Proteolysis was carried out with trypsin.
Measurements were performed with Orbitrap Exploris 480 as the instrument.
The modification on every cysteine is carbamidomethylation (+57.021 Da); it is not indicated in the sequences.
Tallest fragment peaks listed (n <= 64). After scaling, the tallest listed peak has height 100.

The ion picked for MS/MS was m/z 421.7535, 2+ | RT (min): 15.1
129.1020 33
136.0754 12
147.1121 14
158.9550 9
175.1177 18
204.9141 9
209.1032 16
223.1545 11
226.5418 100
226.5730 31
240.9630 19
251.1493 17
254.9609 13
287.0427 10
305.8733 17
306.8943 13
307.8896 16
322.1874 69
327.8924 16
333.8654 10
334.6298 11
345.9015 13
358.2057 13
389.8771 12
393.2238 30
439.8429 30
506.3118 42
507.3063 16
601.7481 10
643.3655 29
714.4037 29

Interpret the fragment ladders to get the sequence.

Precursor at m/z 421.7535 and 2+, hence neutral mass 841.492 Da.

y-ion ladder, read starting at the C-terminus, from H2O plus a proton (19.018):
y1 175.1177: +156.0999 = R
y2 322.1874: +147.0697 = F
y3 393.2238: +71.0364 = A
y4 506.3118: +113.0880 = L/I
y5 643.3655: +137.0537 = H
y6 714.4037: +71.0382 = A
MH+ - last y ion: 128.10 = K

Result: KAHIAFR, 841.492 Da (calculated). Caveat: nothing in these steps tells L from I.

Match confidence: near certain
Assigned peaks: 175.1177 is y1, 322.1874 is y2, 393.2238 is y3, 506.3118 is y4, 643.3655 is y5, 714.4037 is y6